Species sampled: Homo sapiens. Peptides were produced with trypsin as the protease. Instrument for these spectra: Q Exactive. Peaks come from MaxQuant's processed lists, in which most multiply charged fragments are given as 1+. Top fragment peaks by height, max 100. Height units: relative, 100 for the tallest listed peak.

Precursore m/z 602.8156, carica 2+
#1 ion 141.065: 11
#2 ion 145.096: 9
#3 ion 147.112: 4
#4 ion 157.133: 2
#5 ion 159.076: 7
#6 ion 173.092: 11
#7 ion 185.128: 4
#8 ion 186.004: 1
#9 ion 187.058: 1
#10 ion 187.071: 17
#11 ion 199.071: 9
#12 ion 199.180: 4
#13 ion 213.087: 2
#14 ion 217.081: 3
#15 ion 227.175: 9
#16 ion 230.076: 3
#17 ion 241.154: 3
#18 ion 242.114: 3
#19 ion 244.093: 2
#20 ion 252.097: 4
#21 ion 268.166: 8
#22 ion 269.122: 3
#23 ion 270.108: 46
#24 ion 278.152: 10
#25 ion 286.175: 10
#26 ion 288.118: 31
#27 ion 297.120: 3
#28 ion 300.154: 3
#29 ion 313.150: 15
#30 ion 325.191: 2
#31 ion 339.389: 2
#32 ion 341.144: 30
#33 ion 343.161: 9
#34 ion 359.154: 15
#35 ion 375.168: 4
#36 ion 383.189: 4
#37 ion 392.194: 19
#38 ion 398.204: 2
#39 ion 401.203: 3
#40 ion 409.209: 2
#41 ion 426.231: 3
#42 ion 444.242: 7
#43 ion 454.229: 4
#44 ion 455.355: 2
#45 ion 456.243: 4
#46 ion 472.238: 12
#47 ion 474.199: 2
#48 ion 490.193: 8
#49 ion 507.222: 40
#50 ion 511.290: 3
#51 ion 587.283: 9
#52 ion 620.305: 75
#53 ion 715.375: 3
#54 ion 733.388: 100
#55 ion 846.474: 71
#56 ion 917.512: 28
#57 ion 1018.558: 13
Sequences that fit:
#1 ADTALLLDNMK (99%)
Molecular formula: C51H89N13O18S; Monoisotopic mass: 1203.6169 Da; Precursor mass error: -0.2 ppm; Backbone bonds with an ion: 9 of 10; Protein match: Anterior gradient protein 2 homolog (AGR2, O95994); Residues: 155-165; Measured neutral mass: 1203.617 Da; Cleavage: one end was not made by the enzyme; Order not fixed by the main ion series: A1-D2
Ion assignments:
y(1) +K	147.112
y(2) +M	278.152
y(3) +N	392.194
y(4) +D	507.222
y(5) +L	620.305
y(6) +L	733.388
y(7) +L	846.474
y(8) +A	917.512
y(9) +T	1018.558
b(2) +AD	187.071
b(3) +T	288.118
b(4) +A	359.154
b(5) +L	472.238
y(3)-NH3	375.168
y(4)-NH3	490.193
y(6)-H2O	715.375
b(3)-H2O	270.108
b(4)-H2O	341.144
b(5)-H2O	454.229
a(2)	159.076
a(5)	444.242
int(TA-CO)	145.096
int(AL-CO)	157.133
int(TA)	173.092
int(AL)	185.128
int(DT-H2O)	199.071
int(LL-CO)	199.180
int(DT)	217.081
int(LL)	227.175
int(DN)	230.076
int(TAL-H2O)	268.166
int(TAL)	286.175
int(LDN)	343.161
int(DTAL)	401.203
int(LLDN)	456.243
int(LDNM)	474.199